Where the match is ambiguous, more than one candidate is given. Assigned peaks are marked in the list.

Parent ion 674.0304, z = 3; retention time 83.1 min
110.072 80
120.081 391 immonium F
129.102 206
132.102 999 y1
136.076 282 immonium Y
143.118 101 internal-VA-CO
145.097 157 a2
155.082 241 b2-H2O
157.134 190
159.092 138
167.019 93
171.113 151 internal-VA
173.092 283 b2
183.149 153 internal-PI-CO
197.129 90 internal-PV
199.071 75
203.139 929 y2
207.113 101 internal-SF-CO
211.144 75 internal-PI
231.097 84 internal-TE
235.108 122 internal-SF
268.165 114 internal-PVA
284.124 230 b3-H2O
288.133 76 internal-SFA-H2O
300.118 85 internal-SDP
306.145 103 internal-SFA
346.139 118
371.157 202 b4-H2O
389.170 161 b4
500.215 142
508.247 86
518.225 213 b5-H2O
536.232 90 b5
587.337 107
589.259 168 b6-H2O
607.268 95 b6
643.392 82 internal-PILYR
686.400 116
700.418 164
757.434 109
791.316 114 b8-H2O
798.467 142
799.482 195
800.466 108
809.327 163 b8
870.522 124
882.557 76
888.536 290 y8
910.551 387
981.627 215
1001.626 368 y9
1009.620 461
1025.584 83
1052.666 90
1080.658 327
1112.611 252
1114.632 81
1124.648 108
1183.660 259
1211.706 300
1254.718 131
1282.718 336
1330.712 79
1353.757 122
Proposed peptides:
1. ATESFASDPILYRPVAVAL | 99%
PTMs: none; Theoretical neutral mass: 2019.0677 Da; Mass error: +0.8 ppm; Bond coverage: 9 of 18; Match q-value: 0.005; Protein match: Pyruvate kinase PKM (PKM, P14618); Neutral mass: 2019.069 Da

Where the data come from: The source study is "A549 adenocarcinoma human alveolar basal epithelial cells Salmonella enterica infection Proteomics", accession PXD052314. The study's record names Escherichia coli and Homo sapiens. No digest: the peptides were measured without adding a protease. Acquisition details: instrument Orbitrap Exploris 480, fragmentation HCD.